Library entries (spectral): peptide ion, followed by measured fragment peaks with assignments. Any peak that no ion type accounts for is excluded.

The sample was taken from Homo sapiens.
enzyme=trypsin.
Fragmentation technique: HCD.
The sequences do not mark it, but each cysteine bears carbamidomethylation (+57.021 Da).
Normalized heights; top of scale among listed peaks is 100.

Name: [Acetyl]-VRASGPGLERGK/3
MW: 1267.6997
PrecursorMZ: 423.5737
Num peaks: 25
114.092 4 a1
129.102 9 y1-H2O
130.086 5 y1-NH3
147.113 11 y1
219.627 4 b4-H2O 2+
257.142 5 b5 2+
301.685 9 y5 2+
360.234 6 y3
378.721 29 y7 2+
407.231 5 y8 2+
417.572 10 p-H2O 3+
456.255 9 b4
471.267 5 y4-H2O
485.283 11 a5
489.277 31 y4
495.266 4 b5-H2O
513.277 100 b5
561.803 5 b11 2+
602.361 20 y5
639.356 3 a7
641.373 4 y6-H2O
642.358 4 y6-NH3
659.383 64 y6
667.352 32 b7
756.432 4 y7
Probability correct: 99%

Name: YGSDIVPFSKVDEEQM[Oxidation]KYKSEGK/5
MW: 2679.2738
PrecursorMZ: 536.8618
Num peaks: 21
129.102 98 y1-H2O
136.076 54 Y immonium
147.113 24 y1
204.134 41 y2
221.092 28 b2
345.176 26 internal KSE
373.172 28 internal GSDI
405.140 31 b4-H2O
420.208 36 y4
423.150 100 b4
425.239 25 internal DIVP
508.239 94 internal YKSE
518.224 23 b5-H2O
548.307 18 y5
650.317 22 y16 3+
682.666 50 y17 3+
711.367 25 y6
761.871 20 y13-CH4SO 2+
793.870 22 y13 2+
869.435 26 y15-CH4SO 2+
901.435 38 y15 2+
Probability correct: 99%

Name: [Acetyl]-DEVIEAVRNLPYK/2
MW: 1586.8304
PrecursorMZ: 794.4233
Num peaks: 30
129.102 10 y1-H2O
130.086 8 y1-NH3
147.113 20 y1
259.092 27 a2
261.123 8 internal PY
269.076 7 b2-H2O
287.087 100 b2
310.176 9 y2
358.160 18 a3
386.156 55 b3
407.228 50 y3
499.237 11 b4
534.771 7 b9 2+
601.851 13 y10 2+
651.386 8 y11 2+
715.908 13 y12 2+
785.419 11 p-H2O 2+
785.916 18 p-NH3 2+
790.462 15 y6
889.526 9 y7
960.559 23 y8
1068.533 16 b9
1072.580 6 y9-NH3
1089.603 49 y9
1181.613 46 b10
1185.660 5 y10-NH3
1202.688 52 y10
1301.767 13 y11
1413.755 6 y12-NH3
1441.730 14 b12
Probability correct: 99%